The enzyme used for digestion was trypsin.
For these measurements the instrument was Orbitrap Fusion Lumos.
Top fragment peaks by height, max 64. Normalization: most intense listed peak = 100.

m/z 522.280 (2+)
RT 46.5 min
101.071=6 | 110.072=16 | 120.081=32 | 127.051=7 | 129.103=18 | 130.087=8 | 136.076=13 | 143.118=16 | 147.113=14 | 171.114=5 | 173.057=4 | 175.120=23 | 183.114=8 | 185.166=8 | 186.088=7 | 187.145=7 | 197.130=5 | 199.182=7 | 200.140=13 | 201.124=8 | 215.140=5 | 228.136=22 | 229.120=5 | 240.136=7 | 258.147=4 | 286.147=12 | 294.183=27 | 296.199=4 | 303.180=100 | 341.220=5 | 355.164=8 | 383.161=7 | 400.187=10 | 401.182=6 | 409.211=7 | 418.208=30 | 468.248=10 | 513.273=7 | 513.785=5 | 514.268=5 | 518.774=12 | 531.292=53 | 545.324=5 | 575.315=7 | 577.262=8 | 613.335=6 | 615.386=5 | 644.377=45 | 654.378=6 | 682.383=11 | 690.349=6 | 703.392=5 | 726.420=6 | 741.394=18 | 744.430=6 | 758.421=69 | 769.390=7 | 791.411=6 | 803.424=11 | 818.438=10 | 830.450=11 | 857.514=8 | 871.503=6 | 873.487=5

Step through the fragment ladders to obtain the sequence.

A precursor at m/z 522.280 with charge 2+ means a neutral mass of 1042.545 Da.

y series read C-terminus first; origin at water plus a proton (19.018):
y1 175.120: +156.102 = R
y2 303.180: +128.060 = Q
y3 418.208: +115.028 = D
y4 531.292: +113.084 = L/I
y5 644.377: +113.085 = L/I
y6 758.421: +114.044 = N
y7 871.503: +113.082 = L/I
From the final y ion to the full peptide (MH+): 172.05 = a gap (could be D + G, in either order)

b-ion series, N-terminus onward, starting at 1.007 (a proton):
b2 173.057: +172.050 = a gap (could be D + G, in either order)
b4 400.187: +227.130 = a gap (could be A + R, or L/I + N, or Q + V, in either order)
b5 513.273: +113.086 = L/I

Putting the steps together: <172.050>LNLLDQR. This is not a full sequence. L = Leu or Ile.

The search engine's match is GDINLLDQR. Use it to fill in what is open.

GD accounts for the 172.050 gap (calc. 172.048).
Whole peptide: calculated 1042.541 Da, measured 1042.545.

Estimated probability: 0.99
Peak annotations: 101.071 imm(Q); 173.057 b2; 175.120 y1; 200.140 internal IN-CO; 201.124 internal DI-CO; 228.136 internal IN; 229.120 internal DI; 258.147 a3; 303.180 y2; 341.220 internal INL; 383.161 b4-NH3; 400.187 b4; 401.182 y3-NH3; 418.208 y3; 513.273 b5; 514.268 y4-NH3; 531.292 y4; 644.377 y5; 741.394 y6-NH3; 758.421 y6; 871.503 y7